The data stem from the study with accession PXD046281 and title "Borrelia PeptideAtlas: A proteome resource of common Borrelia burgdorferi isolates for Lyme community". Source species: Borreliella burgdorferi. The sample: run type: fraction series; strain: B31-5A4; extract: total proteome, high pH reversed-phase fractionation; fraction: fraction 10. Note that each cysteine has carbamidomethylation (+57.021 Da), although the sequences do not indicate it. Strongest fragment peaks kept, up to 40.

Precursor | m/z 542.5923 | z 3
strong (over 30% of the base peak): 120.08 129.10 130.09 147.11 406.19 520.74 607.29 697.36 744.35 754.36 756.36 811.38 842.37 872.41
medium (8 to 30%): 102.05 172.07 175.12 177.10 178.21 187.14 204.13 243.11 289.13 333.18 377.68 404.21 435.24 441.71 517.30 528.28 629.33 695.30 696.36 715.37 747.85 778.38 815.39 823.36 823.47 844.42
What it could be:
1) LREETN(+0.98)AGFGDCKK (0.99)
PTMs: deamidation on N6
Precursor mass error: +2.2 ppm
Matched intensity: 63%
Measured neutral mass: 1624.755 Da
Assignments: 102.05 -> imm E | 120.08 -> imm F | 129.10 -> y1-H2O | 130.09 -> y1-NH3 | 147.11 -> y1 | 289.13 -> CK internal | 377.68 -> y6^2 | 406.19 -> y7^2 | 435.24 -> y3 | 441.71 -> y8^2 | 528.28 -> b4 | 607.29 -> y5 | 629.33 -> b5 | 744.35 -> b6 | 754.36 -> y6 | 811.38 -> y7 | 815.39 -> b7 | 844.42 -> a8 | 872.41 -> b8